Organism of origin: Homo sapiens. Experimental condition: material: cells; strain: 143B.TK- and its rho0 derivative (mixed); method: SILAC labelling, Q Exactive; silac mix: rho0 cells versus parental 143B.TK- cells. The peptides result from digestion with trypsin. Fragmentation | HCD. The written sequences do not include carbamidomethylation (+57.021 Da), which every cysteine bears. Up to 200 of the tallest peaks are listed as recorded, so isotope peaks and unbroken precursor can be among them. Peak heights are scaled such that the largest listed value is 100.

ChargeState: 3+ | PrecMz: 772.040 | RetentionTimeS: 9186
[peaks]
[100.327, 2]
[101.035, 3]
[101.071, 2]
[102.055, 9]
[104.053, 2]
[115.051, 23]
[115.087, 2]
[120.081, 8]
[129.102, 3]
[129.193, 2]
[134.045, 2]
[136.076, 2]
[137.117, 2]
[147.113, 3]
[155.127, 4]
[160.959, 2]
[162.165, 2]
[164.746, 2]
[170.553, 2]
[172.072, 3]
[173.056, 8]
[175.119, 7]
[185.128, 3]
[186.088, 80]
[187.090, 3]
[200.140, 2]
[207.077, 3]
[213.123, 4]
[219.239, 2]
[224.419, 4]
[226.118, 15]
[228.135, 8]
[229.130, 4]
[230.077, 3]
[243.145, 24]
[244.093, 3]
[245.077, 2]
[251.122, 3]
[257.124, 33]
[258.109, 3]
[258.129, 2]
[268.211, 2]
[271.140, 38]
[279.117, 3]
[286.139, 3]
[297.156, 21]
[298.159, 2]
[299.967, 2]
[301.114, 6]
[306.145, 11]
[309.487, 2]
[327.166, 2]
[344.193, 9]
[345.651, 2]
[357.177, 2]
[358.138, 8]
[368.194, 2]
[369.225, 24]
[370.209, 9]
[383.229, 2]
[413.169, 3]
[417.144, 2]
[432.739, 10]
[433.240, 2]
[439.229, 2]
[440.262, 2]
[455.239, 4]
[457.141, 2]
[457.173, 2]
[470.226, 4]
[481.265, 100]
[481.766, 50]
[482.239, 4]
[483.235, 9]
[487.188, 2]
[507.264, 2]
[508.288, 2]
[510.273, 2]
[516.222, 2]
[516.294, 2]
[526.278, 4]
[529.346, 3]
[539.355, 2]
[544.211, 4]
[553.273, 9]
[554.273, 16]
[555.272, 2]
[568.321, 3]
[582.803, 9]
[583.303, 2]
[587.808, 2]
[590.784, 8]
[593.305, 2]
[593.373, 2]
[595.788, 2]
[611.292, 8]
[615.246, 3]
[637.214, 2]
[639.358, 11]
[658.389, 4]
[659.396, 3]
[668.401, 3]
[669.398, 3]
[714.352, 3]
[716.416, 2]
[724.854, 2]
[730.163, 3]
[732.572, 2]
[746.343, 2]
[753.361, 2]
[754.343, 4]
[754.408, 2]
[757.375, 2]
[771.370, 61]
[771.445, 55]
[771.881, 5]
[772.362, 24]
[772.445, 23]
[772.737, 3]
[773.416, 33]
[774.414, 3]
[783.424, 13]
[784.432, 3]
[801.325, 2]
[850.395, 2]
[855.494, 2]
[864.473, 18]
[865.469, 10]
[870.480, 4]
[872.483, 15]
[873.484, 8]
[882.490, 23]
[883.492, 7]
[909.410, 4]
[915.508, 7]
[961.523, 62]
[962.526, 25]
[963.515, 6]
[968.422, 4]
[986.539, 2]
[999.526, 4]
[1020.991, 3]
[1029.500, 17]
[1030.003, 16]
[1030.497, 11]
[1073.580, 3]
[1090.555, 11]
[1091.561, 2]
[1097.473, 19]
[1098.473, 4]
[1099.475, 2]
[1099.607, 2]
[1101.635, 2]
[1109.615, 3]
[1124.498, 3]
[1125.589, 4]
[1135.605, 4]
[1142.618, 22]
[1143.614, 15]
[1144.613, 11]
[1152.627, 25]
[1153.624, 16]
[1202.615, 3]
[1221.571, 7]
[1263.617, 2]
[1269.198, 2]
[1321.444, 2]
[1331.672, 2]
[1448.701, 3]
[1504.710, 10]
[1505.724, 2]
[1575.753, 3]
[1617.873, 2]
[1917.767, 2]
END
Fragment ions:
481.265: y9^2+
186.088: b2
961.523: y9
481.766: y9^2+ isotope
271.140: internal-AQA
257.124: b3
962.526: y9 isotope
369.225: y3
115.051: b1
297.156: internal-APQ
864.473: y8
1029.500: y19^2+
1030.003: y19^2+ isotope
554.273: internal-PQAWA
226.118: internal-PQ
639.358: y6
1030.497: y19^2+ 2nd isotope
1090.555: y10
1504.710: y14
432.739: y8^2+
865.469: y8 isotope
553.273: b6
483.235: internal-PQAW
102.055: immonium E
611.292: internal-PQAWAG
175.119: y1
229.130: a3
482.239: b5
568.321: y5
1575.753: y15
1020.991: y19-NH3^2+
187.090: b2 isotope
487.188: internal-PMEE
368.194: internal-AAPQ
1505.724: y14 isotope
593.305: internal-PPQAQA
433.240: y8^2+ isotope
440.262: y4
298.159: internal-APQ isotope
1091.561: y10 isotope
101.071: immonium Q
258.129: b3 isotope
555.272: internal-PQAWA isotope
104.053: immonium M
Call: (+43.01)-AAAPQAWAGPMEEPPQAQAPPR
Estimated confidence: 99%
Mods: carbamylation on the N-terminus
Elemental formula: C101H152N30O31S
Bonds covered: 15 of 21
Species: Homo sapiens
Measured neutral mass: 2313.098 Da
Order not fixed by the main ion series: P4-Q5, G9-E12, P15-Q16